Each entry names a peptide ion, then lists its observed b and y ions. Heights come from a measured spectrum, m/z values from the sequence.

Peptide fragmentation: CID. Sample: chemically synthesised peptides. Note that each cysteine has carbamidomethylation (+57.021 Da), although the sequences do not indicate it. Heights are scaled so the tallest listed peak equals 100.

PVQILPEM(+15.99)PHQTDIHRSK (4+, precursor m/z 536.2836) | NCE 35
(176.440 1) [y4+++]
(197.128 14) [b2]
(214.134 4) [y5+++]
(234.145 1) [y2]
(252.477 1) [y6+++]
(264.156 8) [y4++]
(286.159 1) [y7+++]
(320.698 81) [y5++]
(325.187 29) [b3]
(328.846 1) [y8+++]
(374.532 8) [y9+++]
(378.212 1) [y6++]
(390.246 7) [y3]
(406.883 6) [y10+++]
(428.735 2) [y7++]
(438.271 24) [b4]
(455.895 8) [y11+++]
(492.765 4) [y8++]
(527.305 40) [y4]
(531.260 8) [y13+++]
(551.355 21) [b5]
(561.294 19) [y9++]
(568.954 46) [y14+++]
(584.963 2) [b15+++]
(606.649 12) [y15+++]
(609.821 19) [y10++]
(640.389 4) [y5]
(643.832 100) [b11++]
(649.335 28) [y16+++]
(666.007 2) [b17+++]
(682.358 3) [y17+++]
(683.338 19) [y11++]
(747.860 6) [y12++]
(751.869 44) [b13++]
(755.416 4) [y6]
(777.451 5) [b7]
(796.386 77) [y13++]
(808.411 1) [b14++]
(852.928 21) [y14++]
(856.464 2) [y7]
(876.941 1) [b15++]
(909.470 4) [y15++]
(924.486 2) [b8]
(973.499 1) [y16++]
(984.522 1) [y8]
(1121.581 1) [y9]
(1218.634 1) [y10]

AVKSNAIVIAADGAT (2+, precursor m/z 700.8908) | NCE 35
(248.124 1) [y3]
(299.208 2) [b3]
(363.151 4) [y4]
(386.240 20) [b4]
(392.240 1) [b8++]
(434.188 10) [y5]
(448.782 2) [b9++]
(484.300 3) [b10++]
(500.283 7) [b5]
(505.225 42) [y6]
(519.819 2) [b11++]
(571.320 14) [b6]
(577.332 7) [b12++]
(605.843 22) [b13++]
(618.309 55) [y7]
(641.362 50) [b14++]
(665.372 1) [y14++]
(684.404 49) [b7]
(717.378 23) [y8]
(783.472 65) [b8]
(830.462 8) [y9]
(896.556 100) [b9]
(901.499 2) [y10]
(967.594 33) [b10]
(1015.542 1) [y11]
(1038.631 22) [b11]
(1102.574 5) [y12]
(1153.658 12) [b12]
(1210.679 4) [b13]
(1230.669 2) [y13]
(1281.716 1) [b14]

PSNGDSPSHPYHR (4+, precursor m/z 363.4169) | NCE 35
(159.085 1) [y3+++]
(175.119 4) [y1]
(185.092 2) [b2]
(191.436 1) [y4+++]
(237.122 1) [y5+++]
(238.124 1) [y3++]
(286.651 67) [y4++]
(298.484 30) [y7+++]
(312.178 3) [y2]
(327.495 23) [y8+++]
(356.156 8) [b4]
(384.844 1) [y10+++]
(398.696 51) [y6++]
(422.859 10) [y11+++]
(426.183 2) [b12+++]
(440.183 5) [b9++]
(447.222 100) [y7++]
(451.869 1) [y12+++]
(471.183 21) [b5]
(475.241 1) [y3]
(490.738 29) [y8++]
(548.252 1) [y9++]
(558.215 3) [b6]
(572.294 6) [y4]
(633.784 1) [y11++]
(677.300 1) [y12++]
(709.353 1) [y5]

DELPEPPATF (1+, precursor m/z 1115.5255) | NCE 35
(338.171 1) [y3]
(358.161 1) [b3]
(435.224 2) [y4]
(455.214 1) [b4]
(532.277 100) [y5]
(584.256 1) [b5]
(661.319 1) [y6]
(681.309 1) [b6]
(758.372 67) [y7]
(778.362 1) [b7]
(849.399 18) [b8]
(871.456 14) [y8]
(950.447 41) [b9]
(1000.499 1) [y9]

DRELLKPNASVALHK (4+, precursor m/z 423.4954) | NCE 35
(136.571 1) [b2++]
(147.113 4) [y1]
(156.769 2) [y4+++]
(199.132 2) [y3++]
(201.093 1) [b3++]
(218.803 1) [y6+++]
(234.650 15) [y4++]
(252.485 1) [b6+++]
(272.135 3) [b2]
(284.172 15) [y2]
(284.184 15) [y5++]
(284.836 2) [b7+++]
(312.847 4) [y9+++]
(314.177 2) [b5++]
(322.850 3) [b8+++]
(327.700 6) [y6++]
(346.529 1) [b9+++]
(355.545 2) [y10+++]
(375.540 11) [b10+++]
(393.240 14) [y11+++]
(397.256 28) [y3]
(401.178 10) [b3]
(408.563 3) [b11+++]
(420.240 1) [y8++]
(430.935 2) [y12+++]
(432.242 1) [b12+++]
(468.293 100) [y4]
(473.949 1) [y13+++]
(483.772 15) [b8++]
(514.262 11) [b4]
(515.623 14) [b14+++]
(519.291 40) [b9++]
(525.982 1) [y14+++]
(532.814 3) [y10++]
(562.807 32) [b10++]
(567.361 35) [y5]
(589.356 3) [y11++]
(612.341 23) [b11++]
(627.346 55) [b5]
(647.859 4) [b12++]
(654.393 5) [y6]
(704.401 4) [b13++]
(710.420 1) [y13++]
(725.430 1) [y7]
(755.441 4) [b6]
(788.470 1) [y14++]
(839.473 1) [y8]
(852.494 1) [b7]
(936.526 1) [y9]
(966.537 1) [b8]
(1037.574 1) [b9]

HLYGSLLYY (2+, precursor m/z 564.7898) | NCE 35
(182.081 21) [y1]
(236.121 1) [b4++]
(251.150 1) [b2]
(279.637 1) [b5++]
(336.179 1) [b6++]
(345.145 49) [y2]
(392.721 12) [b7++]
(414.214 1) [b3]
(458.229 5) [y3]
(471.235 1) [b4]
(474.253 100) [b8++]
(558.267 1) [b5]
(571.313 1) [y4]
(658.345 1) [y5]
(671.351 8) [b6]
(715.366 1) [y6]
(784.435 88) [b7]
(878.429 1) [y7]
(947.499 71) [b8]
(991.513 1) [y8]

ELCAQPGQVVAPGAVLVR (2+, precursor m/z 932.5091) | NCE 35
(387.271 3) [y3]
(403.165 3) [b3]
(441.282 1) [y9++]
(474.202 3) [b4]
(486.340 2) [y4]
(557.377 3) [y5]
(583.356 1) [y12++]
(602.260 11) [b5]
(614.398 1) [y6]
(631.883 7) [y13++]
(695.912 4) [y14++]
(699.313 2) [b6]
(711.451 57) [y7]
(731.430 2) [y15++]
(756.334 2) [b7]
(782.488 34) [y8]
(811.446 11) [y16++]
(881.557 22) [y9]
(884.393 9) [b8]
(980.625 17) [y10]
(983.461 10) [b9]
(1082.530 19) [b10]
(1108.684 3) [y11]
(1153.567 31) [b11]
(1165.705 2) [y12]
(1250.620 1) [b12]
(1262.758 100) [y13]
(1307.641 1) [b13]
(1378.678 1) [b14]
(1390.817 5) [y14]
(1461.854 2) [y15]
(1477.747 5) [b15]
(1590.831 1) [b16]
(1621.884 1) [y16]
(1689.899 3) [b17]